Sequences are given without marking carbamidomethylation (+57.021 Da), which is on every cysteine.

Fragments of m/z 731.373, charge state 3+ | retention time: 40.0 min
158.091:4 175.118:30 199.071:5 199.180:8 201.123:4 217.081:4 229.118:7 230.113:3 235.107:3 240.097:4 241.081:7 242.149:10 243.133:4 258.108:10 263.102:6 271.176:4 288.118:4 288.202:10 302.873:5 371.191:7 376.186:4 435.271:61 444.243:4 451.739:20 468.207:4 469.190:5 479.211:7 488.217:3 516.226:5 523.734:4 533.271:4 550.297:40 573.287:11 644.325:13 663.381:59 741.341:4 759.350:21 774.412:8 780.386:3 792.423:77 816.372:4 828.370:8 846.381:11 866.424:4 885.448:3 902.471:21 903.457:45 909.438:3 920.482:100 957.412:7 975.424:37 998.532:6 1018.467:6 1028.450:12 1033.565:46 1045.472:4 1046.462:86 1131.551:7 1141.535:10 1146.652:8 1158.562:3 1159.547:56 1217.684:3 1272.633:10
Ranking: {"KSDLEAN[Deamidated]SEALIQEIDFLR": "very high, 99%"}
Chemical formula: C95H154N24O35
Calculated monoisotopic mass: 2191.1008 Da
Intensity explained: 94%
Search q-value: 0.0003
Neutral mass: 2191.097 Da
Order not fixed by the main ion series: K1-L4
Assignments: y7 = 920.482; b10 = 1046.462; y6 = 792.423; y3 = 435.271; y5 = 663.381; b11 = 1159.547; y8 = 1033.565; y7-17 = 903.457; y4 = 550.297; b9 = 975.424; y1 = 175.118; b7 = 759.350; y7-18 = 902.471; y7-18^2 = 451.739; b6 = 644.325; b10-18 = 1028.450; b5 = 573.287; b8 = 846.381; int QE = 258.108; int IQ = 242.149; b12 = 1272.633; b11-18 = 1141.535; y2 = 288.202; y6-18 = 774.412; y9 = 1146.652; b8-18 = 828.370; int DL = 229.118; int IQE = 371.191; b9-18 = 957.412; a11 = 1131.551; b9-18^2 = 479.211; a10 = 1018.467; int DF = 263.102; int SE-18 = 199.071; y1-17 = 158.091; y2-17 = 271.176; b4 = 444.243; int SE = 217.081; y4-17 = 533.271; int LE = 243.133; int IDF = 376.186; int DL-28 = 201.123; int QE-18 = 240.097; b7-18 = 741.341; int SEA = 288.118; y15-17^2 = 866.424; b10^2 = 523.734; int QE-28 = 230.113; y10 = 1217.684; int DF-28 = 235.107; b9^2 = 488.217

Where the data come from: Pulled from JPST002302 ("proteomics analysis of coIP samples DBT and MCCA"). Taxonomy: Mus musculus. Sample conditions: treatment: anti-MCCA antibody pull-down. Digested with trypsin. Tandem mass spectra were obtained on Q Exactive by means of HCD fragmentation.